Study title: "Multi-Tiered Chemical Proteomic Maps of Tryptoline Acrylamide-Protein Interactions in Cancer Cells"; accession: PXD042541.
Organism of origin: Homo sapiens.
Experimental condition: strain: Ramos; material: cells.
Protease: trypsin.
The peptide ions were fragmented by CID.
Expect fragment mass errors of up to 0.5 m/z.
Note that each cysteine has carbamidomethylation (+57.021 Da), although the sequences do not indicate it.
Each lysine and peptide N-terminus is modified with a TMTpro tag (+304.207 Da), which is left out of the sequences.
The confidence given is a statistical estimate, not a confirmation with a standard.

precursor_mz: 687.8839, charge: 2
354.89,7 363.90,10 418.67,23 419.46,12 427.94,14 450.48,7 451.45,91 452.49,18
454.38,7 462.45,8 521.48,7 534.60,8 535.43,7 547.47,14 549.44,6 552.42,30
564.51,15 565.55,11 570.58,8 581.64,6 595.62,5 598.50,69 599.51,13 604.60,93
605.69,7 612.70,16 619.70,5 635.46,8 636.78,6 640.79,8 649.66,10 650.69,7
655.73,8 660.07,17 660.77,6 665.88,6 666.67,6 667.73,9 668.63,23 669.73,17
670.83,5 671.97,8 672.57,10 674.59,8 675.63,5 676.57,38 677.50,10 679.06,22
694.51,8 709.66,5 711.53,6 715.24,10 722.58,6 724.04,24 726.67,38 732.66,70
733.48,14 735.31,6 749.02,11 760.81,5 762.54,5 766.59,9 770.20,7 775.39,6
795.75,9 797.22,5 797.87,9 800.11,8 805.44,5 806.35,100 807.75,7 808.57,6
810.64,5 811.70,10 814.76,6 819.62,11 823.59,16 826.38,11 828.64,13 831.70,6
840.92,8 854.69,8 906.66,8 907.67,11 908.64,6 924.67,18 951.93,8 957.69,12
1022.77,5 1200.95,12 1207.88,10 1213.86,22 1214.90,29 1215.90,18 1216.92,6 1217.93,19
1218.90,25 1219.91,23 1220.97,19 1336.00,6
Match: LEFETYLR, 95%
Chemical formula: C58[13C]7H100N12[15N]2O18 | Error: +1.2 ppm | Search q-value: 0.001 | Protein match: DNA repair protein complementing XP-C cells (XPC, Q01831) | Location: 184-191
Ion assignments: 451.45: y(3), 552.42: y(4), 828.64: y(6), 957.69: y(7), 547.47: b(2), 694.51: b(3), 823.59: b(4), 924.67: b(5), 810.64: y(6)-H2O, 676.57: b(3)-H2O, 906.66: b(5)-H2O, 679.06: parent-H2O++, 452.49: y(3) isotope, 677.50: b(3)-H2O isotope